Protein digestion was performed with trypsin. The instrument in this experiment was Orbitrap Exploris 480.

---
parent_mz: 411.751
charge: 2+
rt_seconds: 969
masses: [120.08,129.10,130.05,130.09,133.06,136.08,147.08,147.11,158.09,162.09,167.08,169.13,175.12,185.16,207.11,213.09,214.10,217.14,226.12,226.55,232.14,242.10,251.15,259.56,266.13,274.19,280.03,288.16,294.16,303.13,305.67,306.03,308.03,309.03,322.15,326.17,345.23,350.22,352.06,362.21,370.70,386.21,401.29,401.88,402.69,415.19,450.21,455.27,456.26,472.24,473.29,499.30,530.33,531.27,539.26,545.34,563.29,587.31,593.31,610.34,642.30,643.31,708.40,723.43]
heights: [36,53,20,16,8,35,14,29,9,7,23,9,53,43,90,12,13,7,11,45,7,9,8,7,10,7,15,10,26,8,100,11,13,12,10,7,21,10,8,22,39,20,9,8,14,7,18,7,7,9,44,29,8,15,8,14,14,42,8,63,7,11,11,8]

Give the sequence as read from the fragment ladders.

Neutral precursor mass: 821.487 Da, from m/z 411.751 at charge 2+.

From a start of water plus a proton (19.018), the y ions read from the C-terminal end:
y1 175.12: +156.10 = R
y2 232.14: +57.02 = G
y3 345.23: +113.09 = L/I
y4 473.29: +128.06 = Q
y5 610.34: +137.05 = H
y6 723.43: +113.09 = L/I
Gap from the last y ion to MH+: 99.06 = V

Sequence matched: VIHQLGR (theoretical mass 821.487 Da). Caveat: nothing in these steps tells L from I.

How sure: 0.99
Peak assignments: 175.12: y1, 232.14: y2, 345.23: y3, 473.29: y4, 610.34: y5, 305.67: y5^2, 723.43: y6, 350.22: b3, 158.09: y1-NH3, 455.27: y4-H2O, 456.26: y4-NH3, 593.31: y5-NH3, 185.16: a2